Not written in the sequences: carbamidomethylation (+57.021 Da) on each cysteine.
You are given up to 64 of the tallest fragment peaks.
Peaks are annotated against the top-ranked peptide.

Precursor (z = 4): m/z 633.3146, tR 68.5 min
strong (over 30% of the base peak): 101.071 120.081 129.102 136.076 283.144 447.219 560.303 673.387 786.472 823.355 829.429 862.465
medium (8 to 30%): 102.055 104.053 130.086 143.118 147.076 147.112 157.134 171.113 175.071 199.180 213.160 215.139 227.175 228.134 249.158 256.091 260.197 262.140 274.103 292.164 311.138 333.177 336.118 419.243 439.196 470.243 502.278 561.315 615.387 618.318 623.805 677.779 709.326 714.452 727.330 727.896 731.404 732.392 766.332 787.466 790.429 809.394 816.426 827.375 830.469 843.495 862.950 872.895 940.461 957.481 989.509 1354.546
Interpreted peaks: 147.112 = y1; 262.140 = y2; 333.177 = y3; 447.219 = y4; 560.303 = y5; 673.387 = y6; 786.472 = y7; 292.164 = b2; 766.332 = b13++; 823.355 = b14++; 872.895 = b15++; 129.102 = y1-H2O; 130.086 = y1-NH3; 120.081 = F immonium; 136.076 = Y immonium
Proposed sequence: YKPNFTPHVDCGDNVIIINADK - very likely
Chemical formula: C112H172N30O35S
Theoretical neutral mass: 2529.2322 Da
Precursor mass error: -1.2 ppm
Backbone bonds with an ion: 10 of 21
Observed mass: 2529.229 Da

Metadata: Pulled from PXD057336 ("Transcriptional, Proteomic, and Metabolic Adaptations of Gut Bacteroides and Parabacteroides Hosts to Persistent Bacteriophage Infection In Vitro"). Enzyme used for proteolysis: trypsin. MS2 spectra: HCD, acquired on Orbitrap Exploris 480.